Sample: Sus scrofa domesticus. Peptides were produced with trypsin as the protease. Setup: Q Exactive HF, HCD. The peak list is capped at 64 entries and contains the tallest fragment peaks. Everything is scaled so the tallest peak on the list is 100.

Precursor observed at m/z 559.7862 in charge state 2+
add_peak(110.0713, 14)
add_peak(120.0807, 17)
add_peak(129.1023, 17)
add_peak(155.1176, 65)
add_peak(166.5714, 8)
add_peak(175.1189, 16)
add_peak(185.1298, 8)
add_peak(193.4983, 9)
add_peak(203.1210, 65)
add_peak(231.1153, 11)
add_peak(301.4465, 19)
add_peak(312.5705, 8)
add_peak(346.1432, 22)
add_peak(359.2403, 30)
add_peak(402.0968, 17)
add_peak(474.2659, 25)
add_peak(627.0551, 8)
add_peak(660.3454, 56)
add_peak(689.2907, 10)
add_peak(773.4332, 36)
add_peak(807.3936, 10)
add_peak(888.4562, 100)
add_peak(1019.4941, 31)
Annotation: y1 = 175.1189; int(LA) = 185.1298; a2 = 203.1210; b2 = 231.1153; b3 = 346.1432; y3 = 359.2403; y4 = 474.2659; y5 = 660.3454; y6 = 773.4332; y7 = 888.4562; y8 = 1019.4941
Proposed sequence: VMDLWDLAR
How sure: 0.99
Close rivals: nothing close
Mods: none | Formula: C50H79N13O14S | Intensity explained: 67% | Bond coverage: 7 of 8 | Measured neutral mass: 1117.558 Da